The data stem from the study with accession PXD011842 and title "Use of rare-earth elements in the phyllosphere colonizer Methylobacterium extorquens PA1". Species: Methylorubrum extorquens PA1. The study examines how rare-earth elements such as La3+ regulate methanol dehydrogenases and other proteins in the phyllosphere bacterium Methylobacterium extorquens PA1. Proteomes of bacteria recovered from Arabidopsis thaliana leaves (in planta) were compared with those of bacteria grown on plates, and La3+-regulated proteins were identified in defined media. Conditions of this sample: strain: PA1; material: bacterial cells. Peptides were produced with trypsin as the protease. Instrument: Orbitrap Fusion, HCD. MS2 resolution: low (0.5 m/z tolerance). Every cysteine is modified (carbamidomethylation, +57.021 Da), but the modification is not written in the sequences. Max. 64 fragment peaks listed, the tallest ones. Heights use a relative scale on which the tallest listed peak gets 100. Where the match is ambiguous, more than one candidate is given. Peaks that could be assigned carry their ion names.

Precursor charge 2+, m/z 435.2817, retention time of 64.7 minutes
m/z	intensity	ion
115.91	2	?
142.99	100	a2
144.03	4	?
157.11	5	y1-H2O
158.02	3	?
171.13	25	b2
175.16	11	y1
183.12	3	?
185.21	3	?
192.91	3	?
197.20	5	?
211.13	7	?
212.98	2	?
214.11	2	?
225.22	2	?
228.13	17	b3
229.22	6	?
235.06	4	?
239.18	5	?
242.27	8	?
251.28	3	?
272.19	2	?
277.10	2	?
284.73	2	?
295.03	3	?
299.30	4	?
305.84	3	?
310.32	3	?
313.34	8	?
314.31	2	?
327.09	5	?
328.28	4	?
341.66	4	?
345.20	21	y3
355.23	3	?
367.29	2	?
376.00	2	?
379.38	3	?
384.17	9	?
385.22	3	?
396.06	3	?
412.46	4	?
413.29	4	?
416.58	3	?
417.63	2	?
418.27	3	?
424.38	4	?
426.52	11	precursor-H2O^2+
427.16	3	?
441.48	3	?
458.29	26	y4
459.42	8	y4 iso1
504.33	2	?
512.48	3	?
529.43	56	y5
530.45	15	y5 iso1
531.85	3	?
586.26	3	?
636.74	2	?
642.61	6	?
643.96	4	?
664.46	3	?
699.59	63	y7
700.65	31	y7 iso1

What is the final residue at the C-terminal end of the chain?
It is arginine (R).

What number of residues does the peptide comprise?
9 residues.

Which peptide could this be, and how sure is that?
GIGLAIGLR
Conf.: 0.99
Not ruled out: n/a

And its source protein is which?
NAD(P)-dependent oxidoreductase (KEC54_20375, A0AAX3WFI4), residues 21 to 29; number of other genes with the same peptide: 1.

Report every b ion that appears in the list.
b2 and b3.

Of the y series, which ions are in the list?
y1, y3, y4, y5 and y7.